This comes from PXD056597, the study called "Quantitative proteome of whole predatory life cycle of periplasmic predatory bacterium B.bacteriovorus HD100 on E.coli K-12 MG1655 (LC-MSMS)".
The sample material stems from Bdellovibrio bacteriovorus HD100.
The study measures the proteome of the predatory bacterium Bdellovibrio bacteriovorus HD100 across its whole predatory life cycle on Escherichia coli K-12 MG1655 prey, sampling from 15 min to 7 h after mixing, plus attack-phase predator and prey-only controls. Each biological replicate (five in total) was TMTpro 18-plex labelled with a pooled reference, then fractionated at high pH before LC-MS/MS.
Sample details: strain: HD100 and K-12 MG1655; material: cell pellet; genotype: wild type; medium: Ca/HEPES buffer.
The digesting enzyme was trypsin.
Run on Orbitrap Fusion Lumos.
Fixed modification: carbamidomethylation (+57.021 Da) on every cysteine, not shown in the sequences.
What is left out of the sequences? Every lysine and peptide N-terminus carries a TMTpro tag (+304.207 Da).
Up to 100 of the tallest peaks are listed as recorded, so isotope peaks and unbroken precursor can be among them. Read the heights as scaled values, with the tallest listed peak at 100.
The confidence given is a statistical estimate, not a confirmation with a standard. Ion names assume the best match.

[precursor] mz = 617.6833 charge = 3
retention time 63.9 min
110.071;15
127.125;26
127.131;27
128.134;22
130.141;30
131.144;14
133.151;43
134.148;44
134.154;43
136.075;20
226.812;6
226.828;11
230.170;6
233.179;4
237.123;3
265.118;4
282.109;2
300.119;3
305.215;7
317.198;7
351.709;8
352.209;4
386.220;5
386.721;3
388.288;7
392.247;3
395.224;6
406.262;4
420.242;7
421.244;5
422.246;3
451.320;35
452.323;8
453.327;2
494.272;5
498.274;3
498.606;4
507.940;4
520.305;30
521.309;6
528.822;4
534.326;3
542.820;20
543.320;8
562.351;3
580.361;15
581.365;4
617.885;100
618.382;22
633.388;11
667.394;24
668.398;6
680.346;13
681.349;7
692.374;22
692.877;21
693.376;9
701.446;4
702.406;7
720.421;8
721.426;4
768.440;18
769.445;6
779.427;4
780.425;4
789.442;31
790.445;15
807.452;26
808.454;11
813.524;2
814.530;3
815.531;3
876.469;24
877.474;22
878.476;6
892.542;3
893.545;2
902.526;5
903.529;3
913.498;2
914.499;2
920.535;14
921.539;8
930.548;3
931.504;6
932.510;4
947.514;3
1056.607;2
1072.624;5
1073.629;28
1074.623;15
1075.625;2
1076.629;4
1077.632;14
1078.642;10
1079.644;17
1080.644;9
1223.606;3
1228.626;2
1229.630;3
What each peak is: 451.320 (y(1)); 580.361 (y(2)); 667.394 (y(3)); 768.440 (y(4)); 931.504 (y(5)); 406.262 (b(1)); 520.305 (b(2)); 633.388 (b(3)); 720.421 (b(4)); 807.452 (b(5)); 920.535 (b(6)); 562.351 (y(2)-H2O); 913.498 (y(5)-H2O); 702.406 (b(4)-H2O); 789.442 (b(5)-H2O); 902.526 (b(6)-H2O); 892.542 (a(6)); 237.123 (internal YT-CO); 265.118 (internal YT); 136.075 (Y immonium); 305.215 (tag ion); 127.125 (reporter); 127.131 (reporter); 128.134 (reporter); 130.141 (reporter); 131.144 (reporter); 133.151 (reporter); 134.148 (reporter); 134.154 (reporter); 452.323 (y(1) M+1); 453.327 (y(1) M+2); 521.309 (b(2) M+1); 581.365 (y(2) M+1); 668.398 (y(3) M+1); 721.426 (b(4) M+1); 769.445 (y(4) M+1); 790.445 (b(5)-H2O M+1); 808.454 (b(5) M+1); 893.545 (a(6) M+1); 903.529 (b(6)-H2O M+1); 914.499 (y(5)-H2O M+1); 921.539 (b(6) M+1); 932.510 (y(5) M+1)
Proposed sequence: TNLSSLYTSEK
Match confidence: confident
Elemental formula: C69[13C]14H137N15[15N]4O27 | Calculated monoisotopic mass: 1850.0282 Da | Explained intensity: 53% | Bonds covered: 10 of 10 | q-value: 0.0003 | Source protein: Fimbrial protein pilA (pilA, Q6MNG6) | Location: 49-59 | Organism: Bdellovibrio bacteriovorus | Neutral mass: 1850.028 Da | Order not fixed by the main ion series: none